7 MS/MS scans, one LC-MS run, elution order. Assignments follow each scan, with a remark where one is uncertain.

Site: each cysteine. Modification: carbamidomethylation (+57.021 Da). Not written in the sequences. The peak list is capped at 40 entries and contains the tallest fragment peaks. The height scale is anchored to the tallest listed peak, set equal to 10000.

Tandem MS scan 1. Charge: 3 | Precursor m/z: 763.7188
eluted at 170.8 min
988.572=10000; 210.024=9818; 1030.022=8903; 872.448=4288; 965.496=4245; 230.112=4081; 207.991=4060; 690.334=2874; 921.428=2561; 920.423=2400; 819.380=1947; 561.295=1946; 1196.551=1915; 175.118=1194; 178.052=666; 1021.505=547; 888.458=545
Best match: TQESVEETRQVIEALQNGTR via the M+1 peak [90%]
Theoretical neutral mass: 2287.1404 Da; Explained intensity: 38%; Observed mass: 2288.135 Da (M+1 peak); Order not fixed by the main ion series: T1-Q2, S4-V5, E6-T19
Interpreted peaks:
m/z 1030.02: y18^2
m/z 872.45: y15^2
m/z 965.50: y17^2
m/z 230.11: b2
m/z 175.12: y1
m/z 1021.51: y18-NH3^2

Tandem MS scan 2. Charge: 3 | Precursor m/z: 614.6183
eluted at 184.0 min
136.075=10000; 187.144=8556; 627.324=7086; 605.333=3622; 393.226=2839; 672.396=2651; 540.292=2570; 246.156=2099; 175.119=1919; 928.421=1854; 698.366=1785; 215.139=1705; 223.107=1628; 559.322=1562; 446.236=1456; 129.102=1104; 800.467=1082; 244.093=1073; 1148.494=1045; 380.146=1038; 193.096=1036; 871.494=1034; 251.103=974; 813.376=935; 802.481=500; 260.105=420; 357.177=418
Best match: TISYEVGYDDASFFAR via the M+1 peak [99%]
Theoretical neutral mass: 1839.8315 Da; Explained intensity: 74%; Observed mass: 1840.833 Da (M+1 peak); Order not fixed by the main ion series: T1-I2, S3-V6, G7-Y8
Interpreted peaks:
m/z 136.08: imm. Y
m/z 187.14: a2
m/z 627.32: y5
m/z 393.23: y3
m/z 540.29: y4
m/z 246.16: y2
m/z 175.12: y1
m/z 928.42: y8
m/z 698.37: y6
m/z 215.14: b2
m/z 223.11: int SY-CO
m/z 1148.49: y10
m/z 380.15: int SYE
m/z 251.10: int SY
m/z 813.38: y7

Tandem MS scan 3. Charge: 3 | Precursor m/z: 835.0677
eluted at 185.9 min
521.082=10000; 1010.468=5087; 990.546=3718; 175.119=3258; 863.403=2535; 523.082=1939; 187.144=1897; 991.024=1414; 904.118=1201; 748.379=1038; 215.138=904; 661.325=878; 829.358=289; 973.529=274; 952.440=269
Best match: TLEETGGTYVEPTIFDGVTNAMR via the M+2 peak [90%]
Theoretical neutral mass: 2500.1792 Da; Explained intensity: 46%; Observed mass: 2502.181 Da (M+2 peak); Order not fixed by the main ion series: T1-L2, E3-Y9, V10-E11, P12-I14, G17-M22
Interpreted peaks:
m/z 1010.47: y9
m/z 175.12: y1
m/z 863.40: y8
m/z 187.14: a2
m/z 748.38: y7
m/z 215.14: b2
m/z 661.33: y12^2
m/z 952.44: b9

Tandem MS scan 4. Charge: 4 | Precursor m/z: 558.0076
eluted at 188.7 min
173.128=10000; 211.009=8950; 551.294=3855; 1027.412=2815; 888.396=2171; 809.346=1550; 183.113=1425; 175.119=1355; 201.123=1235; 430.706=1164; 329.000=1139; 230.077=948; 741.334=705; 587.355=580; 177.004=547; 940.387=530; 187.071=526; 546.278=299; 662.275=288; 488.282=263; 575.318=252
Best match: TVFVDHGQGFISMFCHMSK via the M+1 peak [90%]
Theoretical neutral mass: 2227.0013 Da; Explained intensity: 44%; Observed mass: 2228.001 Da (M+1 peak); Order not fixed by the main ion series: T1-V2, F3-I11, C15-K19
Interpreted peaks:
m/z 173.13: a2
m/z 1027.41: y8
m/z 809.35: y6
m/z 183.11: b2-H2O
m/z 201.12: b2
m/z 940.39: y7
m/z 662.28: y5

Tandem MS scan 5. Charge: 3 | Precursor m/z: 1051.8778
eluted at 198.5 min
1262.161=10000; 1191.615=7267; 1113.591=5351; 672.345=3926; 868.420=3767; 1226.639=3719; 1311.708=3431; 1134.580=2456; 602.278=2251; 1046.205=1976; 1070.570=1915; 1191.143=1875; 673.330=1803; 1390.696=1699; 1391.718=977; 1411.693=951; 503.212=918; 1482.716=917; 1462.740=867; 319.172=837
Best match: EVGSSAVAALEYQGLHGVLAIGSRDPQHYK via the M+1 peak [60%]
Observed mass: 3152.612 Da (M+1 peak)
Interpreted peaks:
m/z 1262.16: y23^2
m/z 672.35: y5
m/z 1226.64: y22^2
m/z 1311.71: y24^2
m/z 1134.58: y20^2
m/z 1191.14: y21^2
m/z 1462.74: y28^2

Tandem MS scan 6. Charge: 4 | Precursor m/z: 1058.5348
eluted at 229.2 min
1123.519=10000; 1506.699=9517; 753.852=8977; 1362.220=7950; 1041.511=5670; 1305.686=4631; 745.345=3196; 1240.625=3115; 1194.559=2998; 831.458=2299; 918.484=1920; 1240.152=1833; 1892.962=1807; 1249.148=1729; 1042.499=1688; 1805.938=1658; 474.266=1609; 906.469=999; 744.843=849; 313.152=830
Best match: RTNLGQNAGEPNLLDVLSPDKYTILPNTAGCFDAVEAVR via the M+2 peak [90%]
Theoretical neutral mass: 4228.1223 Da; Explained intensity: 89%; Observed mass: 4230.110 Da (M+2 peak); Order not fixed by the main ion series: R1-E10, P11-L17, P19-T23, P26-T28, G30-C31, F32-V35, E36-R39
Interpreted peaks:
m/z 1123.52: y10
m/z 1506.70: y14
m/z 753.85: y14^2
m/z 1362.22: b25^2
m/z 1041.51: b10
m/z 1305.69: b24^2
m/z 745.35: y14-NH3^2
m/z 1240.63: b23-NH3^2
m/z 1194.56: y11
m/z 1892.96: b18
m/z 1249.15: b23^2
m/z 1805.94: b17
m/z 474.27: y4
m/z 906.47: y8
m/z 744.84: y14-H2O^2
m/z 313.15: int PNT

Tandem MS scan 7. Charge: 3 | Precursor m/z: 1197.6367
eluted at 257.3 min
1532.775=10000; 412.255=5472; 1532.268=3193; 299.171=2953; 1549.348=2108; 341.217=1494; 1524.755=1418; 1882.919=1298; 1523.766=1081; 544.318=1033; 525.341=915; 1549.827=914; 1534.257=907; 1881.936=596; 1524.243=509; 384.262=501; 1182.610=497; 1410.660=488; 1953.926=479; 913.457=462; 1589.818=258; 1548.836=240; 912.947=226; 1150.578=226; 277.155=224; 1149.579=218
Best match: LINALPASADISKVEIAGPGFLNFFQNTDALANR via the M+3 peak [90%]
Theoretical neutral mass: 3586.8784 Da; Explained intensity: 75%; Observed mass: 3589.888 Da (M+3 peak); Order not fixed by the main ion series: L1-N3, P6-A17, P19-F21, N23-F24, F25-D29, A30-R34
Interpreted peaks:
m/z 1532.78: y29^2+i
m/z 412.26: b4
m/z 1532.27: y29^2
m/z 299.17: int INA
m/z 341.22: b3
m/z 1523.77: y13
m/z 544.32: y5
m/z 525.34: b5
m/z 1881.94: y17
m/z 384.26: a4
m/z 1410.66: y12
m/z 912.95: y16^2
m/z 1150.58: y10+i
m/z 1149.58: y10

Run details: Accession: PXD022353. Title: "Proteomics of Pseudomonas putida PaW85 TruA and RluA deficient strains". The material is from Pseudomonas putida KT2440. Recorded for this sample: strain: PaW85 (KT2440 isogenic); material: whole cells; genotype: truA deletion; medium: M9 glucose + casamino acids; time: mid-log phase. Cleaved with trypsin. Instrument: LTQ Orbitrap XL.